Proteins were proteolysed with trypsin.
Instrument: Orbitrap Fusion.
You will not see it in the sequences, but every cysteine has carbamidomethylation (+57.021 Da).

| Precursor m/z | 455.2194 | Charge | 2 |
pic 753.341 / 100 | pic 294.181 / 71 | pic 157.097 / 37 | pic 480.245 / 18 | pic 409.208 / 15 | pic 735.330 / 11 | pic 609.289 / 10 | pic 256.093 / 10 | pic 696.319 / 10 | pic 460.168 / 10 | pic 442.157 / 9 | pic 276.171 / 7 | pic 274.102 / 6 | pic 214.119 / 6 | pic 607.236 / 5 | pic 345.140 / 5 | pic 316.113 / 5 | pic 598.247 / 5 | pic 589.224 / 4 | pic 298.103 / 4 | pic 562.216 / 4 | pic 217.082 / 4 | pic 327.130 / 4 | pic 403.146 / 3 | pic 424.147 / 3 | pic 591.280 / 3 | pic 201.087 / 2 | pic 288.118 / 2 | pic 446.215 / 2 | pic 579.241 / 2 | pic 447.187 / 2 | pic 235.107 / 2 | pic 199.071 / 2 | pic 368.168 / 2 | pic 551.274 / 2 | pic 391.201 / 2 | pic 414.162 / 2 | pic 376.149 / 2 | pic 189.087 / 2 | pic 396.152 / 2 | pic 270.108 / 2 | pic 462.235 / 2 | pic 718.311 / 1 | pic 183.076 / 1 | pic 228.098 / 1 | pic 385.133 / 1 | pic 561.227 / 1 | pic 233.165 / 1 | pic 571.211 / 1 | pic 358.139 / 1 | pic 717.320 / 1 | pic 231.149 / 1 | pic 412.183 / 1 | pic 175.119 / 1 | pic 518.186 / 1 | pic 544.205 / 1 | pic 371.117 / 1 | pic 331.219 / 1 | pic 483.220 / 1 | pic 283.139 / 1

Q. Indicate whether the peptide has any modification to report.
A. Negative.

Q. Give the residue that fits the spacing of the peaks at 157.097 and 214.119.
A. Here the gap is 57.022, a match for glycine (G) with its residue mass of 57.021.

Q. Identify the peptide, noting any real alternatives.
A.
* GVGSEADFK (prob. 0.99)

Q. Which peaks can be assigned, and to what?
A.
y7 753.341
y2 294.181
b2 157.097
y4 480.245
y3 409.208
y7-18 735.330
y5 609.289
internal GSE-18 256.093
y6 696.319
y2-18 276.171
internal GSE 274.102
b3 214.119
internal GSEA 345.140
internal EAD 316.113
b7-18 598.247
internal EAD-18 298.103
internal SE 217.082
internal SEAD 403.146
y5-18 591.280
internal EA 201.087
internal SEA 288.118
precursor-18^2 446.215
internal SE-18 199.071
y7-18^2 368.168
y3-18 391.201
internal SE-28 189.087
internal SEA-18 270.108
y4-18 462.235
internal EA-18 183.076
b5-18 412.183
b6-18 483.220
b4-18 283.139